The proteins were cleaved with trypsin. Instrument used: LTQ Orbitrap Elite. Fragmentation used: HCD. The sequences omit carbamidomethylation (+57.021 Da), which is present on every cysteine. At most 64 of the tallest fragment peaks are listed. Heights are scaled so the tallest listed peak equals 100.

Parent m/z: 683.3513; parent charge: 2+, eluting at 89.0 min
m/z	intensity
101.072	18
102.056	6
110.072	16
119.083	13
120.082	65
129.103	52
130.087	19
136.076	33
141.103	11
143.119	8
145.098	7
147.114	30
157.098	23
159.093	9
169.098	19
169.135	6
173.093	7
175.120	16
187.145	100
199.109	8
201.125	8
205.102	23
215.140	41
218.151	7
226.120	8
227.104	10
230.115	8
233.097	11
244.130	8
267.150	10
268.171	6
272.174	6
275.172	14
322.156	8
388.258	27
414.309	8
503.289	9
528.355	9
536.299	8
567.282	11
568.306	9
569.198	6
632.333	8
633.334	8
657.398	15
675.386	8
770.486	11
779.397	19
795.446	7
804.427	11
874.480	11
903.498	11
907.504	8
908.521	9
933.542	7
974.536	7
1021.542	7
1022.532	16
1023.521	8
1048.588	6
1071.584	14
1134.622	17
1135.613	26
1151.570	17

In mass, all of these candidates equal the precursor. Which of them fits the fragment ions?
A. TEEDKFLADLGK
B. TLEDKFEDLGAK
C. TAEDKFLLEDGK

TLEDKFEDLGAK, choice B. Matched b and y ions: 4 for A, 11 for B and 2 for C.

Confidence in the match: secure
Fragment annotation:
m/z 147.114: y1+ +K
m/z 218.151: y2+ +A
m/z 275.172: y3+ +G
m/z 388.258: y4+ +L
m/z 503.289: y5+ +D
m/z 632.333: y6+ +E
m/z 779.397: y7+ +F
m/z 907.504: y8+ +K
m/z 1022.532: y9+ +D
m/z 1151.570: y10+ +E
m/z 215.140: b2+ +TL
m/z 129.103: y1-H2O+
m/z 130.087: y1-NH3+
m/z 201.125: y2-NH3+
m/z 567.282: y10-H2O++
m/z 187.145: a2+
m/z 244.130: int. DK
m/z 102.056: immonium E
m/z 120.082: immonium F